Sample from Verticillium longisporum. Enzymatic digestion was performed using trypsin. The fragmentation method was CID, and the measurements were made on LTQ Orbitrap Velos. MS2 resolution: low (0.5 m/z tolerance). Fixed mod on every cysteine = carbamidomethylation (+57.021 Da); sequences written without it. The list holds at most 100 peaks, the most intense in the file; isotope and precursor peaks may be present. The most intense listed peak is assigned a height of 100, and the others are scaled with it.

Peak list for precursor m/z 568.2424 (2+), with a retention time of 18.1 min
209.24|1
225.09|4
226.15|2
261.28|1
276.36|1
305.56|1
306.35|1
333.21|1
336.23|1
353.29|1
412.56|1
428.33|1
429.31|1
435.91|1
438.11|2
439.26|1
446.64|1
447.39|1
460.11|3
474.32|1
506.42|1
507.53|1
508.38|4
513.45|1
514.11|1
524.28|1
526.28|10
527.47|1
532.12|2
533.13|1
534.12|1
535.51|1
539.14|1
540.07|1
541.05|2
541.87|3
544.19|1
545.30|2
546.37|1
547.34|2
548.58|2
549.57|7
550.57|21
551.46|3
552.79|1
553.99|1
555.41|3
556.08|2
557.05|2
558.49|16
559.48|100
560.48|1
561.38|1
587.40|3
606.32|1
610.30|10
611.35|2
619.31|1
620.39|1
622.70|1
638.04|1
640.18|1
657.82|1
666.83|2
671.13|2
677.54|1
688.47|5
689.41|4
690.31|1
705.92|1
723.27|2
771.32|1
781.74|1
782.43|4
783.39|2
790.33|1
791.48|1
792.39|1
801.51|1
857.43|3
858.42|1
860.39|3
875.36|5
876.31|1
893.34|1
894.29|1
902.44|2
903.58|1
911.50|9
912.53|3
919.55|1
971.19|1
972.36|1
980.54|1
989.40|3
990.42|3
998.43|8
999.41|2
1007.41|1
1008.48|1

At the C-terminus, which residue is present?
Lysine, symbol K.

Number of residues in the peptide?
It has 9 residues.

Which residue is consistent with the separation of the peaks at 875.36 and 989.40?
The spacing of 114.04 matches asparagine (N), whose residue mass is 114.04.

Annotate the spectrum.
y4 610.30
y6 782.43
y7 911.50
y8 998.43
b2 225.09
b5 526.28
b7 875.36
b8 989.40
b7-H2O 857.43
prec-H2O^2+ 559.48
b5 13C 527.47
y4 13C 611.35
y6 13C 783.39
b7-H2O 13C 858.42
b7 13C 876.31
y7 13C 912.53
y8 13C 999.41

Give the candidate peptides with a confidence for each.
{"HSEGDYWNK": "99%"}